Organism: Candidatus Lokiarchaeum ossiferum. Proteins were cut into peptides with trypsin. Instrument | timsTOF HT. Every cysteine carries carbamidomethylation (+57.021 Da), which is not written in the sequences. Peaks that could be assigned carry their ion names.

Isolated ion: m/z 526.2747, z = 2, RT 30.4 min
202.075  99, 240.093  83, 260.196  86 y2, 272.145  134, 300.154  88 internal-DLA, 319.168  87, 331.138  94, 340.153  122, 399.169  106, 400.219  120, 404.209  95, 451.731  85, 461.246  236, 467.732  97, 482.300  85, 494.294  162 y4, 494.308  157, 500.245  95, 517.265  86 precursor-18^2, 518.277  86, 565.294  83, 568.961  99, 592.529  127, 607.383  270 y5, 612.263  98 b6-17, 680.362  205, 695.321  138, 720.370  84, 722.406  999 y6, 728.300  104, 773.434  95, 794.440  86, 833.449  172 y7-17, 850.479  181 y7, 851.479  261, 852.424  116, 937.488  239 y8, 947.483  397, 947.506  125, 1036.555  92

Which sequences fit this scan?
NSQDLAYLK
Reliability: 99%
Alternative assignments: none close

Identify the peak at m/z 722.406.
Peak m/z 722.406 -> y6: the last 6 residues (DLAYLK), charge 1+.

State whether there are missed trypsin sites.
Zero missed sites.

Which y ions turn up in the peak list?
y2, y4, y5, y6, y7 and y8.

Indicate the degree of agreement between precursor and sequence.
Referenced to the computed m/z of 526.2746, the error is +0.3 ppm.